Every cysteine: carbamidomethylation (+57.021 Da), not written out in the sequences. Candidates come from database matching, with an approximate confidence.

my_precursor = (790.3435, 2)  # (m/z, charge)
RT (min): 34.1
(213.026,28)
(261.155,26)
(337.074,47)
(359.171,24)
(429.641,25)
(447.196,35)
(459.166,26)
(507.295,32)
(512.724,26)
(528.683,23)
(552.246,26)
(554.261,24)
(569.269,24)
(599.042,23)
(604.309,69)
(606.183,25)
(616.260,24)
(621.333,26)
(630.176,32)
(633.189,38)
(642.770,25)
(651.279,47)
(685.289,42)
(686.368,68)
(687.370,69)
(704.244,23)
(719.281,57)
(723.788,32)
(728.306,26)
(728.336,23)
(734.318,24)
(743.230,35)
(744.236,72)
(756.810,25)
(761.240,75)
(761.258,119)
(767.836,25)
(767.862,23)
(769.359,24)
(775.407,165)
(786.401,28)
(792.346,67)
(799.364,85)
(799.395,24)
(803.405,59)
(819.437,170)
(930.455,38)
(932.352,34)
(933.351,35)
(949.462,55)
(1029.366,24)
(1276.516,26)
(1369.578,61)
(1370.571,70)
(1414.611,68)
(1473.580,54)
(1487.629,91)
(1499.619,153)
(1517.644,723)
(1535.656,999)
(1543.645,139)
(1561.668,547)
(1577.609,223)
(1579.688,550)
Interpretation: FSQDMQPTNVFGGK, carrying an aluminium ion in place of three protons (+23.958 Da) at an undetermined site
Confidence: 0.40
Matched peaks:
(213.026,28) <unassigned>
(261.155,26) <y3>
(337.074,47) <unassigned>
(359.171,24) <unassigned>
(429.641,25) <unassigned>
(447.196,35) <unassigned>
(459.166,26) <unassigned>
(507.295,32) <y5>
(512.724,26) <unassigned>
(528.683,23) <unassigned>
(552.246,26) <unassigned>
(554.261,24) <unassigned>
(569.269,24) <unassigned>
(599.042,23) <unassigned>
(604.309,69) <y6-NH3>
(606.183,25) <unassigned>
(616.260,24) <unassigned>
(621.333,26) <y6>
(630.176,32) <unassigned>
(633.189,38) <b5>
(642.770,25) <unassigned>
(651.279,47) <unassigned>
(685.289,42) <unassigned>
(686.368,68) <unassigned>
(687.370,69) <unassigned>
(704.244,23) <unassigned>
(719.281,57) <unassigned>
(723.788,32) <unassigned>
(728.306,26) <unassigned>
(728.336,23) <unassigned>
(734.318,24) <unassigned>
(743.230,35) <b6-H2O>
(744.236,72) <b6-NH3>
(756.810,25) <unassigned>
(761.240,75) <unassigned>
(761.258,119) <b6>
(767.836,25) <unassigned>
(767.862,23) <unassigned>
(769.359,24) <unassigned>
(775.407,165) <unassigned>
(786.401,28) <unassigned>
(792.346,67) <unassigned>
(799.364,85) <unassigned>
(799.395,24) <unassigned>
(803.405,59) <unassigned>
(819.437,170) <y8>
(930.455,38) <y9-NH3>
(932.352,34) <unassigned>
(933.351,35) <unassigned>
(949.462,55) <unassigned>
(1029.366,24) <unassigned>
(1276.516,26) <unassigned>
(1369.578,61) <unassigned>
(1370.571,70) <unassigned>
(1414.611,68) <y13-H2O>
(1473.580,54) <unassigned>
(1487.629,91) <unassigned>
(1499.619,153) <unassigned>
(1517.644,723) <unassigned>
(1535.656,999) <unassigned>
(1543.645,139) <unassigned>
(1561.668,547) <unassigned>
(1577.609,223) <unassigned>
(1579.688,550) <unassigned>

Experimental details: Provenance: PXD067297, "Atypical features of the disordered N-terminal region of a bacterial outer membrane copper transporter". Species of origin: Caulobacter vibrioides NA1000. The sample: strain: NA1000; medium: PYE. The protease here was trypsin. For these measurements the instrument was timsTOF Pro.